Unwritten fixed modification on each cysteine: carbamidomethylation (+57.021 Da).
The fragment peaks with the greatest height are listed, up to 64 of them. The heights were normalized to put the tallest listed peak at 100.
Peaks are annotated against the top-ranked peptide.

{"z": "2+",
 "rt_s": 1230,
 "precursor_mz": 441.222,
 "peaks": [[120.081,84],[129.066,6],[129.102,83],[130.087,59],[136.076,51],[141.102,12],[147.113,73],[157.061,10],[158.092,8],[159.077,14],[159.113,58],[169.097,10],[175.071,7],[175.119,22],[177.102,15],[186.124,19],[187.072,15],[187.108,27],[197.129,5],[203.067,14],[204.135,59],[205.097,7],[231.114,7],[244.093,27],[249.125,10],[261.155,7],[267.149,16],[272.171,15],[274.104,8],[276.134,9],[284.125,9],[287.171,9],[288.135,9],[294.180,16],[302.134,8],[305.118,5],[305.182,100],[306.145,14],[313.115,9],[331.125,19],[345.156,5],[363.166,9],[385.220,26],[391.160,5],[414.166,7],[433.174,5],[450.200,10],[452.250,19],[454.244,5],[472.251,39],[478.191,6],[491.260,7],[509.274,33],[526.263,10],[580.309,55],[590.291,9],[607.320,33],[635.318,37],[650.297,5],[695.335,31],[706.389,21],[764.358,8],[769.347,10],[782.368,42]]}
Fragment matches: 147.11 -> y1, 204.14 -> y2, 305.18 -> y3, 452.25 -> y4, 509.27 -> y5, 580.31 -> y6, 695.34 -> y7, 782.37 -> y8, 187.11 -> b2, 302.13 -> b3, 129.10 -> y1-H2O, 130.09 -> y1-NH3, 186.12 -> y2-H2O, 287.17 -> y3-H2O, 491.26 -> y5-H2O, 764.36 -> y8-H2O, 169.10 -> b2-H2O, 284.13 -> b3-H2O, 159.11 -> a2, 129.07 -> int(AG), 159.08 -> int(TG), 175.07 -> int(SD-CO), 177.10 -> int(GF-CO), 187.07 -> int(DA), 203.07 -> int(SD), 205.10 -> int(GF), 231.11 -> int(FT-H2O), 244.09 -> int(DAG), 249.13 -> int(FT), 274.10 -> int(SDA), 276.13 -> int(AGF), 288.14 -> int(GFT-H2O), 306.15 -> int(GFT), 331.13 -> int(SDAG), 363.17 -> int(GFTG), 391.16 -> int(DAGF), 120.08 -> Imm-F
ID: VSDAGFTGK, probability 0.99
Mods: none | Formula: C38H60N10O14 | Calculated mass: 880.4290 Da | Matched intensity: 71% | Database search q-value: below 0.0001 | Protein: Exported protein (PMI2504, B4EWX2) | Protein's organism: Proteus mirabilis | Observed mass: 880.429 Da | Order taken from the database: none

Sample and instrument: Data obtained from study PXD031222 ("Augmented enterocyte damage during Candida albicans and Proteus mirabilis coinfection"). Species listed for the study: Candida albicans and Proteus mirabilis HI4320. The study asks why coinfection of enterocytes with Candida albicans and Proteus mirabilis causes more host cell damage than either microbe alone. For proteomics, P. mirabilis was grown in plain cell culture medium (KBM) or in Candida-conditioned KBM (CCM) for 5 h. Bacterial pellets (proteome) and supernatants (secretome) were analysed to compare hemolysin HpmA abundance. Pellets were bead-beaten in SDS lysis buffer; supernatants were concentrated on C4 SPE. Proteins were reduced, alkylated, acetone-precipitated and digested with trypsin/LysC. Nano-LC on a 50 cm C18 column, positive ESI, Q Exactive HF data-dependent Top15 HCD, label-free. The peptides come from proteins digested with trypsin. Measurements were performed with Q Exactive HF as the instrument.